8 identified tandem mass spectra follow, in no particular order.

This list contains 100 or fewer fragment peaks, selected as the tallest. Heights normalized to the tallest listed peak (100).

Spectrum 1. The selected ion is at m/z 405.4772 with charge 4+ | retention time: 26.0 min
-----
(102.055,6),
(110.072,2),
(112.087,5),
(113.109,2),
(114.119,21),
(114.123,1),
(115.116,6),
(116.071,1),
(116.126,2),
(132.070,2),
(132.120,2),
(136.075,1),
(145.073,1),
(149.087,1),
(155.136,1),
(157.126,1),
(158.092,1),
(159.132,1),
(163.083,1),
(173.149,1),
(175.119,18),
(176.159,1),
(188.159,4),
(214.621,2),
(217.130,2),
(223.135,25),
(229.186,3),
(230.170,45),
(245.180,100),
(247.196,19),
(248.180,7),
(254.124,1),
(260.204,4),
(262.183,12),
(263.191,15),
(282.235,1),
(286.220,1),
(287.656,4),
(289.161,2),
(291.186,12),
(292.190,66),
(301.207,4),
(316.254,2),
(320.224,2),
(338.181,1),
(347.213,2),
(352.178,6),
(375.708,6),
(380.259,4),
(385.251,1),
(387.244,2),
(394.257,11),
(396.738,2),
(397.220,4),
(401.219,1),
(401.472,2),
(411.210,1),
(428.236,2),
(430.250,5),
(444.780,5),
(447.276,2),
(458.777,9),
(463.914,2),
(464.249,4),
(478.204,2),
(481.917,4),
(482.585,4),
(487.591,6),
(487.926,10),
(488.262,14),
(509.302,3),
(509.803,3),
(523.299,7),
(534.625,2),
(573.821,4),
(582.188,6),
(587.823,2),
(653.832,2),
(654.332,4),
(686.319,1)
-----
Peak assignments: 175.119 (y1) | 223.135 (y3++) | 287.656 (y4++) | 352.178 (y5++) | 397.220 (y7+++) | 301.207 (b1) | 430.250 (b2) | 394.257 (b3++) | 458.777 (b4++) | 523.299 (b5++) | 587.823 (b6++) | 158.092 (y1-NH3) | 428.236 (y3-NH3) | 214.621 (y3-NH3++) | 686.319 (y5-NH3) | 385.251 (b3-H2O++) | 401.219 (p-NH3++++) | 102.055 (imm E) | 112.087 (imm R-NH3) | 230.170 (intact tag) | 401.472 (p-NH3++++ isotope)
Peptide: [+229.1629]-AEK[+229.1629]EEENRR - 99%

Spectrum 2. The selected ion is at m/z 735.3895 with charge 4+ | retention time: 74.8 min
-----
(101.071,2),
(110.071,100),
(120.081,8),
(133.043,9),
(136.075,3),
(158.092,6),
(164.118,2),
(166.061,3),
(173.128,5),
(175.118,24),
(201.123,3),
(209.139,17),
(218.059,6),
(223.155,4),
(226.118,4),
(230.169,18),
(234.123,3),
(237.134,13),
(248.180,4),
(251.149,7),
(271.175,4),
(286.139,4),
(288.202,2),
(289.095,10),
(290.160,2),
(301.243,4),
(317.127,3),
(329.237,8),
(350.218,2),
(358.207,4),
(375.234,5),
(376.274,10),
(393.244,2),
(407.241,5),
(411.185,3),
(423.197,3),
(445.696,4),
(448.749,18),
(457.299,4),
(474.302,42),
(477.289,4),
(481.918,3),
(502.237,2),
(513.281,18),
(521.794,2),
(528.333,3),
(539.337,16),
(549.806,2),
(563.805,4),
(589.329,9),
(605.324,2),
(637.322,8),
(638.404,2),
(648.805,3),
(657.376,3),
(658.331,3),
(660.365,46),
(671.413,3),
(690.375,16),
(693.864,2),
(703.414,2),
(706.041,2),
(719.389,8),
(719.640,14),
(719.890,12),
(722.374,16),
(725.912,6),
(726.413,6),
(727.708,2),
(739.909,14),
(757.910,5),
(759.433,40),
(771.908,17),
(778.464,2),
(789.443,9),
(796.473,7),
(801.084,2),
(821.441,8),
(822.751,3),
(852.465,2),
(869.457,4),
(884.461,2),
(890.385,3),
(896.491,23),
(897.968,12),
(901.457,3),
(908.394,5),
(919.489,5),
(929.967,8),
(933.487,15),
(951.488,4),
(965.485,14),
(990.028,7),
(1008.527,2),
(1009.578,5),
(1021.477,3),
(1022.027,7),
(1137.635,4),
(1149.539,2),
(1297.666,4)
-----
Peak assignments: 175.118 (y1) | 288.202 (y2) | 375.234 (y3) | 474.302 (y4) | 589.329 (y5) | 660.365 (y6) | 759.433 (y7) | 896.491 (y8) | 448.749 (y8++) | 1009.578 (y9) | 1137.635 (y11) | 1297.666 (y12) | 329.237 (b1) | 457.299 (b2) | 528.333 (b3) | 657.376 (b4) | 407.241 (b5++) | 513.281 (b7++) | 563.805 (b8++) | 637.322 (b9++) | 693.864 (b10++) | 722.374 (b11++) | 771.908 (b12++) | 821.441 (b13++) | 901.457 (b14++) | 929.967 (b15++) | 965.485 (b16++) | 1022.027 (b17++) | 158.092 (y1-NH3) | 271.175 (y2-NH3) | 358.207 (y3-NH3) | 897.968 (y17-H2O++) | 1008.527 (b7-NH3) | 301.243 (a1) | 719.389 (p-CH4SO++++) | 173.128 (internal SL-CO) | 201.123 (internal SL) | 209.139 (internal HV-CO) | 218.059 (internal C[+57.0215]G) | 223.155 (internal LH-CO) | 237.134 (internal HV) | 251.149 (internal LH) | 286.139 (internal VAD) | 289.095 (internal C[+57.0215]GA) | 317.127 (internal VC[+57.0215]G) | 350.218 (internal LHV) | 423.197 (internal HVAD) | 101.071 (imm Q) | 110.071 (imm H) | 133.043 (imm C(cam)) | 230.169 (intact tag) | 719.640 (p-CH4SO++++ isotope) | 719.890 (p-CH4SO++++ 2nd isotope)
Peptide: [+229.1629]-VQAERPDTM[+15.9949]LGVVC[+57.0215]GALHVADVSLR - 99%

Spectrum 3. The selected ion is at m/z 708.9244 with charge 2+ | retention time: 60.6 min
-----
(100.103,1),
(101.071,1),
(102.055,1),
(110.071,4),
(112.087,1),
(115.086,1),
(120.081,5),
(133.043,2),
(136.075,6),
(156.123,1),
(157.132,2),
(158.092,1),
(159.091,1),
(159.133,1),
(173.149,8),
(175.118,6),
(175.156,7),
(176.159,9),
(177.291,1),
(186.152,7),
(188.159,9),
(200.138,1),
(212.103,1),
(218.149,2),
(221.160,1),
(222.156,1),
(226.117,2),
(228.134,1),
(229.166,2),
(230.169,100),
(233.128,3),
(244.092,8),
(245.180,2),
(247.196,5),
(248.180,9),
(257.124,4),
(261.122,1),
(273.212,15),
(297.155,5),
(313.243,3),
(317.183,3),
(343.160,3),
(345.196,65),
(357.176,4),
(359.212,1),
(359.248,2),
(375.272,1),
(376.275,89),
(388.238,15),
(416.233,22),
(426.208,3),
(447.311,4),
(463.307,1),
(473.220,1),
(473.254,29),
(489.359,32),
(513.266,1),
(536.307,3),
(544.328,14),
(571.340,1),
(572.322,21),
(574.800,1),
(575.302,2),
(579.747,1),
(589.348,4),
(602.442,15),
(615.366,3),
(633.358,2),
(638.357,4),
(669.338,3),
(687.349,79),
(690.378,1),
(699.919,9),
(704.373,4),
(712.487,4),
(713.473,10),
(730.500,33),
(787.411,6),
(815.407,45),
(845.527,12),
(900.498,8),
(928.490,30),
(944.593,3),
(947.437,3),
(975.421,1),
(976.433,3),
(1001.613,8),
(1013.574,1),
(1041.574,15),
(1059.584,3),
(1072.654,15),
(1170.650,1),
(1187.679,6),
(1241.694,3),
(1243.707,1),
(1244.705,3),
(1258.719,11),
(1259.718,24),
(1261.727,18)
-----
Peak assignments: 376.275 (y1) | 489.359 (y2) | 602.442 (y3) | 730.500 (y4) | 845.527 (y5) | 944.593 (y6) | 1001.613 (y7) | 1072.654 (y8) | 345.196 (b1) | 416.233 (b2) | 473.254 (b3) | 572.322 (b4) | 687.349 (b5) | 815.407 (b6) | 928.490 (b7) | 1041.574 (b8) | 359.248 (y1-NH3) | 712.487 (y4-H2O) | 713.473 (y4-NH3) | 669.338 (b5-H2O) | 388.238 (a2) | 544.328 (a4) | 787.411 (a6) | 900.498 (a7) | 1013.574 (a8) | 699.919 (p-H2O++) | 228.134 (internal AGV) | 244.092 (internal DQ) | 343.160 (internal VDQ) | 357.176 (internal DQL) | 101.071 (imm Q) | 230.169 (intact tag)
Peptide: [+229.1629]-DAGVDQLIK[+229.1629] - 99%

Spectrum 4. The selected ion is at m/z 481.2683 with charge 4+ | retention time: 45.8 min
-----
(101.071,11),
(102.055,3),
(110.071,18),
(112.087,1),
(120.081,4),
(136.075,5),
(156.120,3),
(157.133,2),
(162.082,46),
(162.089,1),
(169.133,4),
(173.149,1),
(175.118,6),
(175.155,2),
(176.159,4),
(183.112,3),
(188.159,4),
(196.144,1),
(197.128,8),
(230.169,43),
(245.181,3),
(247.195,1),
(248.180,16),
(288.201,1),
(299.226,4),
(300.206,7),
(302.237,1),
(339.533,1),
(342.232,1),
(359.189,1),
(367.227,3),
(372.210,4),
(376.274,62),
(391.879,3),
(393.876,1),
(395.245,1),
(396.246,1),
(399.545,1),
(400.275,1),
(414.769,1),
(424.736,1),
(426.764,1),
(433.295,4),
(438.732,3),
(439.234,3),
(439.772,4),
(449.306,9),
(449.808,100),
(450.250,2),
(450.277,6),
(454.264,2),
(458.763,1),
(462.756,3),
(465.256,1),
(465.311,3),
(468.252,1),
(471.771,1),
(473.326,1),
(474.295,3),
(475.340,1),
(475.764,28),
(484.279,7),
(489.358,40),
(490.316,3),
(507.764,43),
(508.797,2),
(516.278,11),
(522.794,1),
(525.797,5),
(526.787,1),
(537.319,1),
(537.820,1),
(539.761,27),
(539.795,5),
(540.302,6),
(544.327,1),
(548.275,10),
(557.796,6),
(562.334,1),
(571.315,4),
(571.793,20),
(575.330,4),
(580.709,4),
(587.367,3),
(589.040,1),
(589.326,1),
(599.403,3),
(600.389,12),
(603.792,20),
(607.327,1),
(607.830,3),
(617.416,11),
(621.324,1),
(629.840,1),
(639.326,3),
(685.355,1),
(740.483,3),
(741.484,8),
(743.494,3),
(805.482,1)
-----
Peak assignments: 376.274 (y1) | 489.358 (y2) | 245.181 (y2++) | 617.416 (y3) | 438.732 (b5++) | 539.761 (b7++) | 603.792 (b8++) | 599.403 (y3-H2O) | 600.389 (y3-NH3) | 471.771 (y6-NH3++) | 101.071 (imm Q) | 112.087 (imm R-NH3) | 230.169 (intact tag) | 439.234 (b5++ isotope)
Peptide: [+229.1629]-M[+15.9949]M[+15.9949]RPVSDQVQIK[+229.1629] - 98%

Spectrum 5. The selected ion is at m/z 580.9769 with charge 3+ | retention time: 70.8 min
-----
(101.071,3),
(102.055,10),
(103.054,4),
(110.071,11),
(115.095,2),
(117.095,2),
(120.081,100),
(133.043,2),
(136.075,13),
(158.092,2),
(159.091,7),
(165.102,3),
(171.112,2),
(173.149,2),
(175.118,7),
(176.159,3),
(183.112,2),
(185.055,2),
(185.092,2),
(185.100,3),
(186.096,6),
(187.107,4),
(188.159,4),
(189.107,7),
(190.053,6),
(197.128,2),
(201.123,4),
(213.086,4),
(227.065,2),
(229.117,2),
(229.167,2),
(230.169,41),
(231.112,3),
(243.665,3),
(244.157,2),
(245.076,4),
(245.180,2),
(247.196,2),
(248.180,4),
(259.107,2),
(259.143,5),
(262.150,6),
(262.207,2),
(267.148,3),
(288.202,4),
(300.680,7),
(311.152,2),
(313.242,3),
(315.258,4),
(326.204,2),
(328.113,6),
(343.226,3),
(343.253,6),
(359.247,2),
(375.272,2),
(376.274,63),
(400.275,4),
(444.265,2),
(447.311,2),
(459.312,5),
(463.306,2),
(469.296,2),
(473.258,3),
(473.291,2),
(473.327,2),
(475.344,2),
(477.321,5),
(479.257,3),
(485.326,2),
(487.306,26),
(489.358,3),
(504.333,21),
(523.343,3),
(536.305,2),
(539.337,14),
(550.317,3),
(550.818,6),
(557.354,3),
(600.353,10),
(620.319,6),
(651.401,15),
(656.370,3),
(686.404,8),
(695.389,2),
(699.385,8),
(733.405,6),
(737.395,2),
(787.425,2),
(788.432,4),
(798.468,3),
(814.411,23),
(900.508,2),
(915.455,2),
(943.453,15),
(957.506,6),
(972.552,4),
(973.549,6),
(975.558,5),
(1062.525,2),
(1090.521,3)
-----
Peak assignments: 376.274 (y1) | 504.333 (y2) | 651.401 (y3) | 326.204 (y3++) | 798.468 (y4) | 343.253 (b1) | 400.275 (b2) | 487.306 (b3) | 699.385 (b5) | 814.411 (b6) | 943.453 (b7) | 1090.521 (b8) | 359.247 (y1-NH3) | 244.157 (y2-NH3++) | 469.296 (b3-H2O) | 315.258 (a1) | 459.312 (a3) | 915.455 (a7) | 1062.525 (a8) | 185.092 (internal SP) | 213.086 (internal PD) | 227.065 (internal DE-H2O) | 245.076 (internal DE) | 328.113 (internal PDD) | 101.071 (imm Q) | 102.055 (imm E) | 120.081 (imm F) | 230.169 (intact tag)
Peptide: [+229.1629]-LGSPDDEFFQK[+229.1629] - 99%

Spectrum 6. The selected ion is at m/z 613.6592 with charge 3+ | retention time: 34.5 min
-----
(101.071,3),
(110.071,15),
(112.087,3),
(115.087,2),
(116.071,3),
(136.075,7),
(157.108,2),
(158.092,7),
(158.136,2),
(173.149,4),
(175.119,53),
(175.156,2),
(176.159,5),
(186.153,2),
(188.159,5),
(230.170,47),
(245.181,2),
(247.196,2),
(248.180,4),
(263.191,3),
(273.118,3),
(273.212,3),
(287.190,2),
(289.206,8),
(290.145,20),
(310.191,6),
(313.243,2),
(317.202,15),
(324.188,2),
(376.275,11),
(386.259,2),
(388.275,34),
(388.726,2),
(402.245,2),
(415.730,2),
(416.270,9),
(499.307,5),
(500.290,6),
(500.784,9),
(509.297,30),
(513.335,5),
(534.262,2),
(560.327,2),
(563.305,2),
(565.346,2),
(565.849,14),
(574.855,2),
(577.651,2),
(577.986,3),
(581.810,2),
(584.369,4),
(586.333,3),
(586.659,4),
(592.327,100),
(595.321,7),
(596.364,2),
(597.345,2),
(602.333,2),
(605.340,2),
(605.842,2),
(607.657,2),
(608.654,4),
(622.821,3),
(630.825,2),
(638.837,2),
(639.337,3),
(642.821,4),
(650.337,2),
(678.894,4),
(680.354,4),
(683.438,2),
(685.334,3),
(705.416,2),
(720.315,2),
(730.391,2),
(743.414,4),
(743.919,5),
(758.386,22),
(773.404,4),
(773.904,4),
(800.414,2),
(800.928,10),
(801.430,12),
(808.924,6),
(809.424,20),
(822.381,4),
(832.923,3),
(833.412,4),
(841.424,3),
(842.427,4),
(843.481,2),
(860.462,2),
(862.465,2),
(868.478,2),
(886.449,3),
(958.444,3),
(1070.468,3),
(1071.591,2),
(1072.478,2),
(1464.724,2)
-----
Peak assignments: 175.119 (y1) | 290.145 (y2) | 388.726 (y4++) | 509.297 (y6++) | 595.321 (y8++) | 638.837 (y9++) | 317.202 (b1) | 416.270 (b2) | 563.305 (b3) | 650.337 (b4) | 822.381 (b6) | 832.923 (b11++) | 157.108 (y1-H2O) | 158.092 (y1-NH3) | 273.118 (y2-NH3) | 500.290 (y6-H2O++) | 500.784 (y6-NH3++) | 499.307 (b3-CH4SO) | 758.386 (b6-CH4SO) | 886.449 (b7-CH4SO) | 289.206 (a1) | 388.275 (a2) | 592.327 (p-CH4SO+++) | 607.657 (p-H2O+++) | 602.333 (internal K[+229.1629]ED) | 101.071 (imm Q) | 112.087 (imm R-NH3) | 230.170 (intact tag) | 639.337 (y9++ isotope)
Peptide: [+229.1629]-SVM[+15.9949]SGDQLK[+229.1629]EDR - 99%

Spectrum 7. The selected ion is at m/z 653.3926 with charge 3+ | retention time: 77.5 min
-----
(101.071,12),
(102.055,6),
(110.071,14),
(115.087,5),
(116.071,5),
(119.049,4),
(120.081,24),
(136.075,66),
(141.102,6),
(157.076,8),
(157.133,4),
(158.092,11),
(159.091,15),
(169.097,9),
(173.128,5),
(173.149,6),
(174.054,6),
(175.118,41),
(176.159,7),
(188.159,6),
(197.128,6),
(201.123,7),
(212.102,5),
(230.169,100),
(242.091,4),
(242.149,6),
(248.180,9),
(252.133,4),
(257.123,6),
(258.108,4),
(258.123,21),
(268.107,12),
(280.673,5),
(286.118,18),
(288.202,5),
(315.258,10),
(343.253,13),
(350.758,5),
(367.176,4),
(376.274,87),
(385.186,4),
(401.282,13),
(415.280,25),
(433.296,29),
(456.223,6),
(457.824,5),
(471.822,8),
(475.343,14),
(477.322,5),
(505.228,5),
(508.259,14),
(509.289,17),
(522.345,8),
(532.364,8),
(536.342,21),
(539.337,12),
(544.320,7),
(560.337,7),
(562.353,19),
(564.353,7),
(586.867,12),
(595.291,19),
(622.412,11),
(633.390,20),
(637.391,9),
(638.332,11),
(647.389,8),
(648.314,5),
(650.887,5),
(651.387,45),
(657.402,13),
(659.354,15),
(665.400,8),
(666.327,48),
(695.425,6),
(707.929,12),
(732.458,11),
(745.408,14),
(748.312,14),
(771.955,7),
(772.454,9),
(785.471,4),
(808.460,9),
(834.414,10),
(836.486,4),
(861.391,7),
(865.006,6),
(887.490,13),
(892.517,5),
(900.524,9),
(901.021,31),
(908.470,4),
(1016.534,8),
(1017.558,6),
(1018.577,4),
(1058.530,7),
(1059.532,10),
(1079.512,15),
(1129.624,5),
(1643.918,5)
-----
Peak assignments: 175.118 (y1) | 288.202 (y2) | 544.320 (y4) | 657.402 (y5) | 887.490 (y7) | 1016.534 (y8) | 1129.624 (y9) | 808.460 (y11++) | 343.253 (b1) | 350.758 (b2++) | 415.280 (b3++) | 471.822 (b4++) | 536.342 (b5++) | 586.867 (b6++) | 651.387 (b7++) | 707.929 (b8++) | 771.955 (b9++) | 158.092 (y1-NH3) | 315.258 (a1) | 647.389 (p-H2O+++) | 101.071 (imm Q) | 102.055 (imm E) | 230.169 (intact tag) | 772.454 (b9++ isotope)
Peptide: [+229.1629]-IK[+229.1629]ELETEIQQLR - 99%

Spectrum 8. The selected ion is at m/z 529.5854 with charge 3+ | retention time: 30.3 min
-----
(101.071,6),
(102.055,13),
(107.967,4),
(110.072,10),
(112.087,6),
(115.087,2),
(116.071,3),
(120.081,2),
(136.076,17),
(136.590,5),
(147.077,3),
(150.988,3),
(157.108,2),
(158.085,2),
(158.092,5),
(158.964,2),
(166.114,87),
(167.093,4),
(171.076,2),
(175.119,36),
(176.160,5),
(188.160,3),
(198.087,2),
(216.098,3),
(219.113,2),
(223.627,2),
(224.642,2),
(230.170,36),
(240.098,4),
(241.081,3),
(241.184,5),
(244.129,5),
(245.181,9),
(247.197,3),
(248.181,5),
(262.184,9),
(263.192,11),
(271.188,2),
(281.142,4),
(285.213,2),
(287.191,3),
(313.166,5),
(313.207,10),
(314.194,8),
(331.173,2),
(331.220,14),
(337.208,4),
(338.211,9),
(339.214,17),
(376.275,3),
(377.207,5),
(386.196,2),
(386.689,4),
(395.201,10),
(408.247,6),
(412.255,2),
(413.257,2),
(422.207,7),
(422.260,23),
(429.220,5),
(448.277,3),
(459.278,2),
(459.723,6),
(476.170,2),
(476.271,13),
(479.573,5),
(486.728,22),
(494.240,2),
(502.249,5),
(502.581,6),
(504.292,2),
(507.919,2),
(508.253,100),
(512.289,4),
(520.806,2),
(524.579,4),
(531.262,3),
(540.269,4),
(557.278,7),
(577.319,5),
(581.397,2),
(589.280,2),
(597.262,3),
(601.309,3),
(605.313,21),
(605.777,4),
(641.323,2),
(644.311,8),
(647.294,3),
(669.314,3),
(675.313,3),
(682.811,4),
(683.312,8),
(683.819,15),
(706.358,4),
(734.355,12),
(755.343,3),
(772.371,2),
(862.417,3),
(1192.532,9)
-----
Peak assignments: 175.119 (y1) | 331.220 (y2) | 166.114 (y2++) | 223.627 (y3++) | 331.173 (y5++) | 395.201 (y6++) | 459.723 (y7++) | 605.777 (y9++) | 377.207 (b1) | 540.269 (b2) | 669.314 (b3) | 157.108 (y1-H2O) | 158.092 (y1-NH3) | 313.207 (y2-H2O) | 314.194 (y2-NH3) | 429.220 (y3-NH3) | 557.278 (y4-NH3) | 644.311 (y5-NH3) | 772.371 (y6-NH3) | 386.196 (y6-H2O++) | 386.689 (y6-NH3++) | 1192.532 (y9-H2O) | 597.262 (y9-NH3++) | 476.271 (b2-CH4SO) | 605.313 (b3-CH4SO) | 734.355 (b4-CH4SO) | 862.417 (b5-CH4SO) | 641.323 (a3) | 508.253 (p-CH4SO+++) | 101.071 (imm Q) | 102.055 (imm E) | 112.087 (imm R-NH3) | 136.076 (imm Y) | 230.170 (intact tag)
Peptide: [+229.1629]-M[+15.9949]YEEQSQDRR - 99%

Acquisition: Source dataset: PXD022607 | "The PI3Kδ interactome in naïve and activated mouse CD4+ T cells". Biological source: Mus musculus. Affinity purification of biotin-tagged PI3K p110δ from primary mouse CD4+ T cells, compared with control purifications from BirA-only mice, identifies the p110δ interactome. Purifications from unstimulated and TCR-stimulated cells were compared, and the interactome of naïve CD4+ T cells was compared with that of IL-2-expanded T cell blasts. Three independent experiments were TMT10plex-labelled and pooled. Sample details: material: CD4+ T cell blasts; extract: streptavidin affinity purification; mixed: p110δ-AviTag vs control pull-down, unstimulated vs TCR-stimulated. Digest: trypsin. MS instrument: Q Exactive Plus | fragmentation: HCD.